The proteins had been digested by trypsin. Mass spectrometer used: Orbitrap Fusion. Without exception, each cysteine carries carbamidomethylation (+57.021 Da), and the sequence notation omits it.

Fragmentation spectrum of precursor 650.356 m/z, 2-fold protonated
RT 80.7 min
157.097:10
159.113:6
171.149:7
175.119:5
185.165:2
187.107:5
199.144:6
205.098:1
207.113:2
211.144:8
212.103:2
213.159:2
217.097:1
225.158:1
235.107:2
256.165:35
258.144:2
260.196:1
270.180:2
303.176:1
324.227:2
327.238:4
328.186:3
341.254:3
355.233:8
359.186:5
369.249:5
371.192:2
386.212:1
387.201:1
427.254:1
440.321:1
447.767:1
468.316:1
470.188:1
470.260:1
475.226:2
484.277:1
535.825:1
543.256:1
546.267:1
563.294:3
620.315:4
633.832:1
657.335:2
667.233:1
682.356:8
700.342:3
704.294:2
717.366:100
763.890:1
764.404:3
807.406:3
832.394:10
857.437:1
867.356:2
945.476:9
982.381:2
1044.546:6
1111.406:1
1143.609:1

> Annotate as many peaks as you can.
175.12 y1, 303.18 y3, 563.29 y5, 620.32 y6, 717.37 y7, 359.19 y7^2+, 832.39 y8, 945.48 y9, 1044.55 y10, 1143.61 y11, 157.10 b2, 256.17 b3, 355.23 b4, 468.32 b5, 546.27 y5-NH3, 700.34 y7-NH3, 327.24 a4, 440.32 a5, 171.15 internal VV-CO, 185.17 internal VL-CO, 199.14 internal VV, 213.16 internal VL, 328.19 internal VLD, 427.25 internal VVLD, 543.26 internal PGPYGA

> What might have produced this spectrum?
GVVVLDPGPYGAR
Posterior probability: 99%

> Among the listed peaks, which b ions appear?
b2, b3, b4 and b5.

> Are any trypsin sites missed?
It has none.